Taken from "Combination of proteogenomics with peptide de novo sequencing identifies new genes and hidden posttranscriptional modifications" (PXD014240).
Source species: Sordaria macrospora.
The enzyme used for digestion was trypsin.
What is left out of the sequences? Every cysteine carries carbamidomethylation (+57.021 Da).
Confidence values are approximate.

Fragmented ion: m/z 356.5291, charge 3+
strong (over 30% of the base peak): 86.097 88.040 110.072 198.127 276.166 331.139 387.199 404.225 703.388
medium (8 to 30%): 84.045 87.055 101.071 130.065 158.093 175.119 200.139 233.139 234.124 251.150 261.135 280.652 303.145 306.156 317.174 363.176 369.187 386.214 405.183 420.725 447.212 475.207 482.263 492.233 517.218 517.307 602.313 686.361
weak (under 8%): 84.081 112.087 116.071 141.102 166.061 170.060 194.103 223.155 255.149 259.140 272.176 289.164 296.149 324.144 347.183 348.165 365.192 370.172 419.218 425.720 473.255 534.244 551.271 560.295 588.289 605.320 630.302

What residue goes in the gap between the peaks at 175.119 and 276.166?
The separation is 101.047, consistent with threonine (T) at residue mass 101.048.

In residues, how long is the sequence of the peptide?
A total of 8 residues.

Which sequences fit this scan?
NLHWLQTR - very high, 99%

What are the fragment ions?
175.119 y1 +R | 276.166 y2 +T | 404.225 y3 +Q | 517.307 y4 +L | 703.388 y5 +W | 420.725 y6^2+ +H | 365.192 b3 +NLH | 551.271 b4 +W | 158.093 y1-NH3 | 259.140 y2-NH3 | 386.214 y3-H2O | 387.199 y3-NH3 | 194.103 y3-NH3^2+ | 686.361 y5-NH3 | 347.183 b3-H2O | 348.165 b3-NH3 | 534.244 b4-NH3 | 87.055 a1 | 200.139 a2 | 223.155 int. LH-CO | 251.150 int. LH | 296.149 int. HW-CO | 324.144 int. HW | 84.045 immonium Q-NH3 | 86.097 immonium L/I | 101.071 immonium Q | 110.072 immonium H | 112.087 immonium R-NH3

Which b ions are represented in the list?
b3 and b4.

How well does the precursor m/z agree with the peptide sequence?
Calc. m/z 356.5297, error -1.6 ppm.

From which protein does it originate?
AMP-dependent synthetase/ligase domain-containing protein (SMACR_03238, A0A8S8ZUA7), residues 386 to 393.